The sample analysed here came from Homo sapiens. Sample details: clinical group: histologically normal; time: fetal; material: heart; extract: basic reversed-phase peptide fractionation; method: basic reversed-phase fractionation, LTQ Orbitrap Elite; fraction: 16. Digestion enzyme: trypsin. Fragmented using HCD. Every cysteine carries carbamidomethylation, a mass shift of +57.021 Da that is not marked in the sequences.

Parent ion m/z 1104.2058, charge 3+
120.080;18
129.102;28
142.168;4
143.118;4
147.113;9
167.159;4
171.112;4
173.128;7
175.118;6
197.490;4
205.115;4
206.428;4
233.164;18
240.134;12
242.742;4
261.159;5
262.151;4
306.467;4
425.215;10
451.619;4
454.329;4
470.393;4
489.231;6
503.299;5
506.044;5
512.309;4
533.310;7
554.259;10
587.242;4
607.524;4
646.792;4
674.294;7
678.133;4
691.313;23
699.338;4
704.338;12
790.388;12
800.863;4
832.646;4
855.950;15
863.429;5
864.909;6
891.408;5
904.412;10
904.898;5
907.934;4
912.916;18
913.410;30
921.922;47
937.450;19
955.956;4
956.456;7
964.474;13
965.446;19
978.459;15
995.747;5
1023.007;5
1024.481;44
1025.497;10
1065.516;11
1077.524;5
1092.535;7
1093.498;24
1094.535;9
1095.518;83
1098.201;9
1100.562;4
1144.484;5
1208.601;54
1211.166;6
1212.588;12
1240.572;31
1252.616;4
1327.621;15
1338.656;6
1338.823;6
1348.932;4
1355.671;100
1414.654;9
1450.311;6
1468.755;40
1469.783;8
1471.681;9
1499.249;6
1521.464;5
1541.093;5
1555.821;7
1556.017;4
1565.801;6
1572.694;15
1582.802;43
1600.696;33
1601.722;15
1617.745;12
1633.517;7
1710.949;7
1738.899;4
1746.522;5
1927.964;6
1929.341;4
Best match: FLGDRDFNQFSSGEKNIFLASFVHEYSR
Confidence in the match: firm
Modifications: none
Molecular formula: C151H216N40O45
Monoisotopic mass: 3309.5843 Da
Precursor mass error: +3.4 ppm
Intensity explained: 68%
Source protein: Alpha-fetoprotein (AFP, P02771)
Precursor neutral mass: 3309.596 Da
Order not shown by the fragments: F1-L2, G3-D6, F7-N8, G13-E14
Identified fragments: 120.08 is imm. F, 143.12 is int LG-CO, 171.11 is int LG, 175.12 is y1, 233.16 is a2, 261.16 is b2, 262.15 is y2, 425.22 is y3, 503.30 is int KNIF, 554.26 is y4, 674.29 is y5-NH3, 691.31 is y5, 704.34 is b6, 790.39 is y6, 800.86 is b14++, 855.95 is y14++, 864.91 is b15++, 912.92 is b16-H2O++, 913.41 is b16-NH3++, 921.92 is b16++, 937.45 is y7, 965.45 is b8, 978.46 is b17++, 1024.48 is y8, 1065.52 is a9, 1077.52 is y9-H2O, 1093.50 is b9, 1095.52 is y9, 1098.20 is precursor-H2O+++, 1208.60 is y10, 1240.57 is b10, 1327.62 is b11, 1338.66 is y11-NH3, 1355.67 is y11, 1414.65 is b12, 1468.76 is y12, 1572.69 is a14, 1582.80 is y13, 1600.70 is b14